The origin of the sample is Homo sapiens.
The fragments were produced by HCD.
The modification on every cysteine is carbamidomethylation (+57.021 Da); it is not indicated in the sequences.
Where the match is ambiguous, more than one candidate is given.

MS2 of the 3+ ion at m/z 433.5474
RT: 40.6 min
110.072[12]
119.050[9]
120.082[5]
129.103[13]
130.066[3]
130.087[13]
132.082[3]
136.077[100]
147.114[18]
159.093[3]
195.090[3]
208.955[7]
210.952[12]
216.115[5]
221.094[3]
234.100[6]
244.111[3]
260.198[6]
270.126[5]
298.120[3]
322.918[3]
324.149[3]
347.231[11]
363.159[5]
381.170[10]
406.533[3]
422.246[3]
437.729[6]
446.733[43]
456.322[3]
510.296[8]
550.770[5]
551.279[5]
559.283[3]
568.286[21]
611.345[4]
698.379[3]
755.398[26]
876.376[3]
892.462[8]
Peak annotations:
110.07: immonium H
129.10: y1-H2O
130.09: y1-NH3
136.08: immonium Y
147.11: y1
159.09: immonium W
195.09: internal HG
216.12: internal GW-CO
221.09: b2
244.11: internal GW
260.20: y2
324.15: internal WH
347.23: y3
381.17: internal GWH
437.73: y8-H2O^2+
446.73: y8^2+
510.30: y4
559.28: y10-H2O^2+
568.29: y10^2+
611.35: y5
698.38: y6
755.40: y7
892.46: y8
Suggested sequence: YGWHGSTYSLK
Assignment confidence: 0.99
Elemental formula: C61H83N15O17 | Explained intensity: 79% | From protein: Angiopoietin-related protein 7 (ANGPTL7, O43827)